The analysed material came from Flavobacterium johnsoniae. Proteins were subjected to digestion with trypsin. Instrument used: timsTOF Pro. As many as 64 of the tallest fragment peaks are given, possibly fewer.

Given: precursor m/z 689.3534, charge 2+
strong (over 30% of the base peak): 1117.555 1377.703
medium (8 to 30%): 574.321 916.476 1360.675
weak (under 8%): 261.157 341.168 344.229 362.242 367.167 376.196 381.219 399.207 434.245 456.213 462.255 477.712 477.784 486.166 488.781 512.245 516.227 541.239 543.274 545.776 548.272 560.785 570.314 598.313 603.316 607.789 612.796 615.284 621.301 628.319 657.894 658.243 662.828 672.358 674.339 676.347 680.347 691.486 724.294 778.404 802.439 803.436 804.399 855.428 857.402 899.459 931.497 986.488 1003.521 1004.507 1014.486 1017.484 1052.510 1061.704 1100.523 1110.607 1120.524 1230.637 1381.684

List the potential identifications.
FLNSNLDPDKSK
Probability correct: 99%
Close rivals: none in contention

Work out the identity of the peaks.
1377.703: prec
1117.555: y10
574.321: y5
916.476: y8
1003.521: y9
1230.637: y11
261.157: b2
1100.523: y10-NH3
362.242: y3
680.347: prec-H2O++
804.399: b7
456.213: int DPDK
986.488: y9-NH3
802.439: y7
899.459: y8-NH3
344.229: y3-H2O
607.789: b11-NH3++

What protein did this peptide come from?
SusC/RagA family TonB-linked outer membrane protein (BKM63_19805, A0A1J7CKN1), residues 283 to 294.

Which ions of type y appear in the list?
y3, y5, y7, y8, y9, y10 and y11.

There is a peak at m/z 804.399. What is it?
Ion b7 is the peak at m/z 804.399: the first 7 residues (FLNSNLD), charge 1+.

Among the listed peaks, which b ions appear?
b2 and b7.